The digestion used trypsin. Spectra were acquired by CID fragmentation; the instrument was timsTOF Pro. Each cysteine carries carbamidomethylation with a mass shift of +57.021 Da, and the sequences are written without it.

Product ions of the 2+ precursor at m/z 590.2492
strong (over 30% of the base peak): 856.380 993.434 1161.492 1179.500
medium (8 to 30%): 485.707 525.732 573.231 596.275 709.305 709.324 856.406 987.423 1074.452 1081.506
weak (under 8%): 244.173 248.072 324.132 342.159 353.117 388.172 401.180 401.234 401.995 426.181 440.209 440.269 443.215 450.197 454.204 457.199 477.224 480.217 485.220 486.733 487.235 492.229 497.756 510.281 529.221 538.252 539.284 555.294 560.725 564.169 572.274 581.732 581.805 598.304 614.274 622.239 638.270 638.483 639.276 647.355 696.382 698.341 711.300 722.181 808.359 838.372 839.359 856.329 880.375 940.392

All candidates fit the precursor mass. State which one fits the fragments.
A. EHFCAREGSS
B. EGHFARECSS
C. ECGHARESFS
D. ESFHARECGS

Choose B, EGHFARECSS.

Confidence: 99%
Fragment annotation: 353.117 is y3, 638.270 is y5, 709.305 is y6, 856.380 is y7, 993.434 is y8, 525.732 is y9 2+, 324.132 is b3, 698.341 is b6, 987.423 is b8, 1074.452 is b9, 838.372 is y7-H2O, 485.707 is b8-NH3 2+, 529.221 is b9-NH3 2+, 581.732 is parent-NH3 2+, 1179.500 is parent, 342.159 is int. GHF